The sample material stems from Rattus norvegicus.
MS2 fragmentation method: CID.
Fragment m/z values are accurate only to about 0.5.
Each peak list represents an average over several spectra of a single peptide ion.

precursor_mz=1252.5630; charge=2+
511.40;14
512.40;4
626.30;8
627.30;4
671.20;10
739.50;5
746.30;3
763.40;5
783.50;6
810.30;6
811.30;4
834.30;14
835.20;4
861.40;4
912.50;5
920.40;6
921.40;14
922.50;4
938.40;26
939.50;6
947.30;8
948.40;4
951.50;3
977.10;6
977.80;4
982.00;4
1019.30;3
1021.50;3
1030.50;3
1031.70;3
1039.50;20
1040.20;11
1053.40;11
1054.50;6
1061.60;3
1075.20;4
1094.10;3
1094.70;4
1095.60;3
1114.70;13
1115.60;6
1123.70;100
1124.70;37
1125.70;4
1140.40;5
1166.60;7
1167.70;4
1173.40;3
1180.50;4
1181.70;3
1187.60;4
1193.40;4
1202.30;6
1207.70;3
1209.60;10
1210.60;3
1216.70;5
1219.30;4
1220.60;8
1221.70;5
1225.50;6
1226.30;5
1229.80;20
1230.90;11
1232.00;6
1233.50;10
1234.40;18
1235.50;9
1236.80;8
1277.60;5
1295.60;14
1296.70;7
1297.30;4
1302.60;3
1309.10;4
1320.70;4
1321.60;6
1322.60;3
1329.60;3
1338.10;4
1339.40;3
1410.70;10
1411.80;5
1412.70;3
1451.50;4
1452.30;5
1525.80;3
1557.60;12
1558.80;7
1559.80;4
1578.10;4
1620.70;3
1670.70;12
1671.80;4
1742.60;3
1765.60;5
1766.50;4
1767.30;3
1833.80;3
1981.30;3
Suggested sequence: C[Pyro-carbamidomethyl]DPAPFYLFDEIDQALDAQHR
Reliability: firm
Alternatives: nothing close
Theoretical neutral mass: 2503.1114 Da; Explained intensity: 54%; Protein's organism: Rattus norvegicus
Ions assigned:
y4 511.40
y4 isotope 512.40
y5 626.30
y5 isotope 627.30
b6 671.20
y6 739.50
y7 810.30
y7 isotope 811.30
b7 834.30
b7 isotope 835.20
y8-H2O 920.40
y8-NH3 921.40
y8-NH3 isotope 922.50
y8 938.40
y8 isotope 939.50
b8 947.30
b8 isotope 948.40
y17^2 1039.50
y9 1053.40
y9 isotope 1054.50
y19-H2O^2 1114.70
y19^2 1123.70
y10 1166.60
y10 isotope 1167.70
b10 1209.60
b10 isotope 1210.60
y11-H2O 1277.60
y11 1295.60
y11 isotope 1296.70
y12 1410.70
y12 isotope 1411.80
b12 1451.50
b12 isotope 1452.30
y13 1557.60
y14 1670.70
y14 isotope 1671.80
b15 1765.60
b15 isotope 1766.50
y15 1833.80